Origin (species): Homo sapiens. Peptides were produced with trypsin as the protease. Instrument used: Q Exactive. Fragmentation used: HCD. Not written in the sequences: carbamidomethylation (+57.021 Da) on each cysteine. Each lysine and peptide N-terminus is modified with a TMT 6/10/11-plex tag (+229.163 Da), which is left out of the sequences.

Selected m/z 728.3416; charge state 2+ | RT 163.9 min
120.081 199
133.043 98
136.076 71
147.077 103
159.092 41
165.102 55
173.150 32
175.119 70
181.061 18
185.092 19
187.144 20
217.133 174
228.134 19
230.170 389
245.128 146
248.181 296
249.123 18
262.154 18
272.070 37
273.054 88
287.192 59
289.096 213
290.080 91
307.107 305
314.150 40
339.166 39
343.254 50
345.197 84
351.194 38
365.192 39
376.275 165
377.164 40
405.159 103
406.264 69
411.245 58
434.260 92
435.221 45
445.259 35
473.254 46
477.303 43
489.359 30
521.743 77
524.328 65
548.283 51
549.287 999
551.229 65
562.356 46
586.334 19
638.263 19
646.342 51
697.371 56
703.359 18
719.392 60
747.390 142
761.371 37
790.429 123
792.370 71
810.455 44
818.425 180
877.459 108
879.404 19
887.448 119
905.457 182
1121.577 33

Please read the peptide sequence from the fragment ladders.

Charge 2+ and m/z 728.3416 put the neutral mass of the precursor at 1454.669 Da.

In the y series, reading runs from the C-terminus and begins at water plus a proton (19.018):
y1 147.077: +128.059 = Q
y2 307.107: +160.030 = C(+57.02)
y4 551.229: +244.122 = a gap that fits F + P, or L/I + M (order open)
y5 638.263: +87.034 = S
The gap from the last y ion to the whole peptide (MH+) is 817.41, which corresponds to a stretch of undetermined residues

The b-ion series, read from the N-terminus, with a start of 1.007 (one proton):
b1 287.192: +286.185 = G with the terminal +229.16
b2 434.260: +147.068 = F
b3 549.287: +115.027 = D
b4 646.342: +97.055 = P
b5 747.390: +101.048 = T
b6 818.425: +71.035 = A
b7 905.457: +87.032 = S

Putting the steps together: GFDPTAS{244.122}CQ. This is not a full sequence.

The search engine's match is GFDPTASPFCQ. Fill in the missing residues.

The gap of 244.122 is PF, calculated 244.121.
Whole peptide: calculated 1454.670 Da, measured 1454.669.

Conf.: 99%
Explained peaks: 120.081 is immonium F | 133.043 is immonium C(cam) | 147.077 is y1+ | 185.092 is internal SP | 217.133 is internal PF-CO | 230.170 is intact tag | 245.128 is internal PF | 287.192 is b1+ | 289.096 is y2-H2O+ | 290.080 is y2-NH3+ | 307.107 is y2+ | 405.159 is internal PFC | 406.264 is a2+ | 434.260 is b2+ | 549.287 is b3+ | 551.229 is y4+ | 638.263 is y5+ | 646.342 is b4+ | 719.392 is a5+ | 747.390 is b5+ | 790.429 is a6+ | 818.425 is b6+ | 877.459 is a7+ | 887.448 is b7-H2O+ | 905.457 is b7+